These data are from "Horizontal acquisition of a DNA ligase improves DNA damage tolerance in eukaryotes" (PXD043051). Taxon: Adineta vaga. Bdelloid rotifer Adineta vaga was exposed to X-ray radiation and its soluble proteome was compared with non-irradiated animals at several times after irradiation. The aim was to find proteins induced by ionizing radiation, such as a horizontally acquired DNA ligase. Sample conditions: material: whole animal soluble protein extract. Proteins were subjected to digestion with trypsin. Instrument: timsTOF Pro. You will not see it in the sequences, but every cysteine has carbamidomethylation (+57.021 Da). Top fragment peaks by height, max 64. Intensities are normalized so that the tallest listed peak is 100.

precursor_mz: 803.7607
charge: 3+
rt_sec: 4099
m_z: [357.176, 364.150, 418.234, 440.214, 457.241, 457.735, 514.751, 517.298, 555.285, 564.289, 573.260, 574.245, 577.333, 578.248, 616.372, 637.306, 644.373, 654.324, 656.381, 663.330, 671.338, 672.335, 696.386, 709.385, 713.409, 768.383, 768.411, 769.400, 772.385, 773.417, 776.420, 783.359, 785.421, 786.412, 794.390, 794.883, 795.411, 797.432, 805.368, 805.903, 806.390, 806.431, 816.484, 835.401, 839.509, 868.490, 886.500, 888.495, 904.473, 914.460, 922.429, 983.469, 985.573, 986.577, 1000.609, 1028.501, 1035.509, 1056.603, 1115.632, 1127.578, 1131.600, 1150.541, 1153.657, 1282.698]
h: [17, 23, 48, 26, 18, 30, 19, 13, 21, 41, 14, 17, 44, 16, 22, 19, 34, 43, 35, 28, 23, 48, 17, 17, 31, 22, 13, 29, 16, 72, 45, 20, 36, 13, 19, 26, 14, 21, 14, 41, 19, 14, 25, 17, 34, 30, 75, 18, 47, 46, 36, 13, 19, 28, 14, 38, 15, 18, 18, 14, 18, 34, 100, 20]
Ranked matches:
1) QQVTSQLENVEPAVIEAQQAVK (prob. 0.99)
Theoretical neutral mass: 2408.2547 Da
Error: +2.3 ppm
Explained intensity: 40%
Bond coverage: 12 of 21
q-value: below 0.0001
Neutral mass: 2408.260 Da
Residues whose order the peaks leave open: Q1-T4, S5-Q6, A17-K22
Peak identities: 1153.657 (y11), 886.500 (y8), 773.417 (y7), 672.335 (b6), 914.460 (b8), 577.333 (y11^2), 654.324 (b6-H2O), 1028.501 (b9), 785.421 (b7), 644.373 (y6), 868.490 (y8-H2O), 440.214 (b4-NH3), 768.383 (b7-NH3), 1282.698 (y12), 985.573 (y9), 1056.603 (y10), 457.241 (b4), 357.176 (internal-LEN), 1127.578 (b10)